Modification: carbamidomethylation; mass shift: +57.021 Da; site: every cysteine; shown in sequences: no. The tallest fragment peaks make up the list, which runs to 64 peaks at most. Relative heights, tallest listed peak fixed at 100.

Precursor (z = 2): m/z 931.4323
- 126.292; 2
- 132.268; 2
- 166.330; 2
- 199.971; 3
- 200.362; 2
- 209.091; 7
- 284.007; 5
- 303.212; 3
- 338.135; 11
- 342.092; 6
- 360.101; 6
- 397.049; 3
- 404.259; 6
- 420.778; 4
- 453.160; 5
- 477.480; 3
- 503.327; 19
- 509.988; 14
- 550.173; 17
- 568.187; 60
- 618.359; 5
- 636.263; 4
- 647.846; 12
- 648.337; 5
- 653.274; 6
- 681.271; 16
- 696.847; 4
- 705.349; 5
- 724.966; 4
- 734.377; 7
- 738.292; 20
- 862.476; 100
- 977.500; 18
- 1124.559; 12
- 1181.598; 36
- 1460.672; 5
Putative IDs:
1. [Gln->pyro-Glu]-QPEDDLGFDPFDVTRK [99%]
PTMs: cyclisation to pyroglutamate on the N-terminus
Elemental formula: C83H120N20O29
Theoretical neutral mass: 1860.8530 Da
Error: -1.6 ppm
Intensity explained: 85%
Protein match: CCR4-NOT transcription complex subunit 4 (CNOT4, O95628)
Residues: 398-413
Species: Homo sapiens
Assignments:
- 126.292; 2 <?>
- 132.268; 2 <?>
- 166.330; 2 <?>
- 199.971; 3 <?>
- 200.362; 2 <?>
- 209.091; 7 <b2>
- 284.007; 5 <?>
- 303.212; 3 <y2>
- 338.135; 11 <b3>
- 342.092; 6 <internal-EDD-18>
- 360.101; 6 <internal-EDD>
- 397.049; 3 <?>
- 404.259; 6 <y3>
- 420.778; 4 <?>
- 453.160; 5 <b4>
- 477.480; 3 <?>
- 503.327; 19 <y4>
- 509.988; 14 <?>
- 550.173; 17 <b5-18>
- 568.187; 60 <b5>
- 618.359; 5 <y5>
- 636.263; 4 <?>
- 647.846; 12 <y11^2>
- 648.337; 5 <?>
- 653.274; 6 <a6>
- 681.271; 16 <b6>
- 696.847; 4 <y12-17^2>
- 705.349; 5 <y12^2>
- 724.966; 4 <?>
- 734.377; 7 <?>
- 738.292; 20 <b7>
- 862.476; 100 <y7>
- 977.500; 18 <y8>
- 1124.559; 12 <y9>
- 1181.598; 36 <y10>
- 1460.672; 5 <?>

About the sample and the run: Sample species: Homo sapiens. Proteins were digested with trypsin. Frag. method: HCD.